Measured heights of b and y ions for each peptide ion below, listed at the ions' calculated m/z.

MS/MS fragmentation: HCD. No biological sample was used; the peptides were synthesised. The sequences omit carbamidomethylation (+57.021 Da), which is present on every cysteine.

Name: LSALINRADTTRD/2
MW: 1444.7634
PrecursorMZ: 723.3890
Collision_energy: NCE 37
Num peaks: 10
134.0448 3 y1
201.1234 26 b2
272.1605 47 b3
290.1459 7 y2
385.2445 33 b4
391.1936 8 y3
492.2412 100 y4
607.2682 6 y5
678.3053 21 y6
954.5367 30 b9

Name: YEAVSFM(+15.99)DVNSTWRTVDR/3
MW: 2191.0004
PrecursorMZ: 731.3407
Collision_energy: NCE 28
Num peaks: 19
175.1190 12 y1
293.1132 56 b2
364.1503 47 b3
416.7249 1 y6^2+
463.2187 4 b4
467.2487 1 y7^2+
490.2620 1 y4
510.7647 1 y8^2+
550.2507 1 b5
567.7861 5 y9^2+
617.3204 16 y10^2+
674.8339 9 y11^2+
748.3516 18 y12^2+
821.8857 20 y13^2+
865.4017 100 y14^2+
914.9360 30 y15^2+
950.4545 65 y16^2+
1014.9758 9 y17^2+
1233.6334 1 y10

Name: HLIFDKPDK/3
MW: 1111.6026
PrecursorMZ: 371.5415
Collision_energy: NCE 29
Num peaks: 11
147.1128 59 y1
180.0999 12 y3^2+
251.1503 96 b2
262.1397 22 y2
359.1925 100 y3
364.2343 57 b3
487.2875 23 y4
511.3027 23 b4
602.3144 15 y5
626.3297 24 b5
749.3828 19 y6

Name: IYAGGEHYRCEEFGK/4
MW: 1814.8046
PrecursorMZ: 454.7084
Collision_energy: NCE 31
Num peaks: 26
147.1128 9 y1
204.1343 15 y2
277.1547 5 b2
351.2027 15 y3
409.1855 3 y9^3+
446.1961 1 b11^3+
446.2034 1 b8^2+
462.2347 2 b5
463.2134 3 y7^2+
471.2068 7 y11^3+
480.2453 4 y4
490.2140 31 y12^3+
513.8930 39 y13^3+
544.7451 12 y8^2+
557.2403 1 b14^3+
568.2474 4 y14^3+
604.2693 2 b10^2+
609.2878 1 y5
613.2746 19 y9^2+
677.7959 5 y10^2+
706.3066 22 y11^2+
734.8173 100 y12^2+
769.3185 2 y6
770.3359 60 y13^2+
925.4196 2 y7
1088.4829 3 y8

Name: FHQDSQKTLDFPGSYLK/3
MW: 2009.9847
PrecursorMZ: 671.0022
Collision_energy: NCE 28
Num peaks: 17
147.1128 74 y1
260.1969 9 y2
285.1346 90 b2
332.6869 9 y6^2+
413.1932 20 b3
520.2766 12 y9^2+
600.7858 22 b10^2+
664.3665 100 y6
674.3200 13 b11^2+
743.3107 24 b6
751.3572 18 b13^2+
799.9067 18 y14^2+
811.4349 50 y7
863.9360 39 y15^2+
871.4057 17 b7
926.4618 54 y8
1140.5935 26 y10

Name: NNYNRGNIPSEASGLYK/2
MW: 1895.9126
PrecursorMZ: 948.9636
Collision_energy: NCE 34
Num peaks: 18
147.1128 29 y1
229.0931 9 b2
310.1761 59 y2
423.2602 8 y3
480.2816 20 y4
567.3137 19 y5
638.3508 12 y6
665.8104 7 b12^2+
833.3649 24 b7
891.9421 6 y16^2+
946.4490 100 b8
951.4782 46 y9
1130.5337 6 b10
1259.5763 33 b11
1330.6134 12 b12
1474.6670 25 b14
1587.7510 20 b15
1750.8143 8 b16

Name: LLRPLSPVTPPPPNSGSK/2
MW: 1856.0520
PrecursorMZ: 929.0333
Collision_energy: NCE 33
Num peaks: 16
147.1128 25 y1
234.1448 13 y2
291.1663 11 y3
378.1983 16 y4
383.2765 22 b3
537.8372 10 b10^2+
586.3635 14 b11^2+
680.4454 12 b6
686.3468 58 y7
783.3995 37 y8
876.5665 22 b8
880.4523 100 y9
977.6143 87 b9
981.5000 9 y10
1171.7197 10 b11
1177.6212 11 y12

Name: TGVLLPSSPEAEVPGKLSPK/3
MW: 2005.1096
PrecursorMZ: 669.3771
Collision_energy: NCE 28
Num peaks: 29
147.1128 1 y1
159.0764 4 b2
244.1656 4 y2
258.1448 21 b3
331.1976 2 y3
363.7291 1 y7^2+
371.2289 17 b4
413.2633 1 y8^2+
444.2816 1 y4
484.3130 9 b5
513.3031 1 y10^2+
626.3508 11 y12^2+
629.3981 1 y6
669.8668 11 y13^2+
713.3828 4 y14^2+
726.4509 14 y7
761.9092 100 y15^2+
818.4512 23 y16^2+
825.5193 3 y8
874.9933 8 y17^2+
953.0382 1 y19^2+
954.5618 2 y9
1025.5990 3 y10
1154.6416 1 y11
1181.6049 1 b12
1251.6943 6 y12
1280.6732 1 b13
1338.7263 1 y13
1522.8112 1 y15

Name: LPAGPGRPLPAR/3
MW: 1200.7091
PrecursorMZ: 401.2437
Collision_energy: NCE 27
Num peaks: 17
172.1080 1 y3^2+
175.1190 3 y1
211.1441 4 b2
282.1812 1 b3
325.1927 1 b7^2+
339.2027 1 b4
343.2088 1 y3
373.7190 1 b8^2+
383.7378 1 y7^2+
432.2641 8 y8^2+
460.7749 46 y9^2+
478.7874 1 b10^2+
496.2934 100 y10^2+
544.8198 71 y11^2+
553.3456 5 y5
649.3780 1 b7
746.4308 1 b8

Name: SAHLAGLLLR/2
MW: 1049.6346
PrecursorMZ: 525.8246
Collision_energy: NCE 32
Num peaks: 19
159.0764 1 b2
175.1190 9 y1
288.2030 2 y2
296.1353 64 b3
382.2267 1 b8^2+
401.2871 3 y3
409.2194 17 b4
446.7900 73 y8^2+
480.2565 8 b5
482.3085 5 y9^2+
514.3712 3 y4
537.2780 2 b6
571.3926 32 y5
642.4297 100 y6
650.3621 3 b7
755.5138 71 y7
763.4461 5 b8
876.5302 1 b9
892.5727 6 y8

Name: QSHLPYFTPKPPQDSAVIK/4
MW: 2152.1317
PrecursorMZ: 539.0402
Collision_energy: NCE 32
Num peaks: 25
147.1128 31 y1
216.0979 6 b2
260.1969 15 y2
282.1505 4 b5^2+
353.1568 14 b3
363.6821 6 b6^2+
393.8959 14 y11^3+
429.2400 4 y8^2+
466.2408 27 b4
477.7664 100 y9^2+
487.7402 5 b8^2+
517.3344 7 y5
541.8138 12 y10^2+
563.2936 12 b5
590.3402 32 y11^2+
632.3614 12 y6
640.8641 24 y12^2+
648.8404 7 b11^2+
714.3983 9 y13^2+
726.3569 21 b6
795.9299 5 y14^2+
844.4564 5 y15^2+
857.4727 11 y8
873.4254 12 b7
954.5255 57 y9